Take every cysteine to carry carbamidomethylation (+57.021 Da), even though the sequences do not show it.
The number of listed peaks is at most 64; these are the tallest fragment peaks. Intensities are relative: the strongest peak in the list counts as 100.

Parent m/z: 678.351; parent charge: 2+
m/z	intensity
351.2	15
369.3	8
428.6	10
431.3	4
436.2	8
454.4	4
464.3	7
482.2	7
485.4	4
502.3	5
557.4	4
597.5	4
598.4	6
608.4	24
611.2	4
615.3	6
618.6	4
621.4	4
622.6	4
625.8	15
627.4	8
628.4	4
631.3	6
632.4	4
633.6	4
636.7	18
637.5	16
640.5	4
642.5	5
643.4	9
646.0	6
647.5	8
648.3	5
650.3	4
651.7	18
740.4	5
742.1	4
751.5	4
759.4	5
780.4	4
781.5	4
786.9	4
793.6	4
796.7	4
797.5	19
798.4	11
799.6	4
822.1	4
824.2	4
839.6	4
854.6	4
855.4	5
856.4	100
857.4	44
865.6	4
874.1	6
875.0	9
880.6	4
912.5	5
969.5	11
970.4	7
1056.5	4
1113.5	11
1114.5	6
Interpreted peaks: 431.3 is y3, 502.3 is y4, 631.3 is y5, 759.4 is y6, 856.4 is y7, 428.6 is y7(2+), 969.5 is y8, 1056.5 is y9, 1113.5 is y10, 597.5 is b6, 854.6 is b8, 369.3 is b4-H2O, 482.2 is b5-H2O, 857.4 is y7 iso1, 970.4 is y8 iso1, 1114.5 is y10 iso1
Best candidate: ELGSLPQEAFEK(+8.01) (confident, 99%)
Formula: C54[13C]6H94N12[15N]2O21
Bonds covered: 8 of 11
Protein: Structural maintenance of chromosomes protein 3 (SMC3, Q9UQE7)
Position in protein: 945-956
Measured neutral mass: 1354.687 Da

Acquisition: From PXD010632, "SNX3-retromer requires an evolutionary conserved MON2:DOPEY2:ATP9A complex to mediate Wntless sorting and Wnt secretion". Sampled organism(s): Homo sapiens. Sample conditions: strain: RPE-1; material: cell lysate; extract: GFP nanotrap immunoprecipitation; silac channels: GFP (light), GFP-SNX3 (medium), GFP-SNX12 (heavy). Digestion protease: trypsin. Acquisition details: instrument LTQ Orbitrap Velos, fragmentation CID. MS2 resolution: low (0.5 m/z tolerance).